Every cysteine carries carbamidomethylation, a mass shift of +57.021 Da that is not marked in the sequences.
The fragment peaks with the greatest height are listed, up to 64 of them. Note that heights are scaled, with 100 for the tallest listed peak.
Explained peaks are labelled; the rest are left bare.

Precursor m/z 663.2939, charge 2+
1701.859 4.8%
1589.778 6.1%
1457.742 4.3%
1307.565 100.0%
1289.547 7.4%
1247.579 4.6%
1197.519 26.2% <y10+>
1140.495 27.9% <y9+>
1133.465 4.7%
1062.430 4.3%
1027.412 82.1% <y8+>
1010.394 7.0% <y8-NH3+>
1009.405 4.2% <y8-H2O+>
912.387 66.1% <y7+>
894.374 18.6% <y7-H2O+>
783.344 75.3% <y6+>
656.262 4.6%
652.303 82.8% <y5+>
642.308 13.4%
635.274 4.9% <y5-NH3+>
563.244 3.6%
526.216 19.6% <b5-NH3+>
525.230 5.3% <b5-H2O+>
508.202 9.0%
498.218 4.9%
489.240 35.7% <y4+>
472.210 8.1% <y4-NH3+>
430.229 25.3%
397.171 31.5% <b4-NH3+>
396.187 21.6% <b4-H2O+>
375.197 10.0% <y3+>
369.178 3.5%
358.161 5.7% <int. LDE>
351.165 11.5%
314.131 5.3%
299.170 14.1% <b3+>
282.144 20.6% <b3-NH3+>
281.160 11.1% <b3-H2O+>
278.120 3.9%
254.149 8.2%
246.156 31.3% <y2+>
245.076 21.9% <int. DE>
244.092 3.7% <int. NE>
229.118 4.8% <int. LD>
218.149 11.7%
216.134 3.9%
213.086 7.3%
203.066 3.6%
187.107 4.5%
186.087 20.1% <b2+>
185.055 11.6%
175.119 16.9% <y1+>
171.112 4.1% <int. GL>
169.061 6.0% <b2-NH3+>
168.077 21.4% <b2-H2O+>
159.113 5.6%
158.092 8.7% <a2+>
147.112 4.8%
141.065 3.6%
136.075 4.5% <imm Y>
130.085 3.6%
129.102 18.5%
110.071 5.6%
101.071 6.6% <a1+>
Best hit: QGLDEMYNEAR, probability 0.99
Molecular formula: C54H84N16O21S
Precursor mass error: +1.1 ppm
Backbone bonds with an ion: 10 of 10

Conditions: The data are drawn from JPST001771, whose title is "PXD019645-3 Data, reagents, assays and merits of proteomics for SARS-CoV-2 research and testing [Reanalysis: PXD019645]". Recorded for this sample: material: cells. Digestion was done with trypsin. The instrument was Orbitrap Fusion Lumos.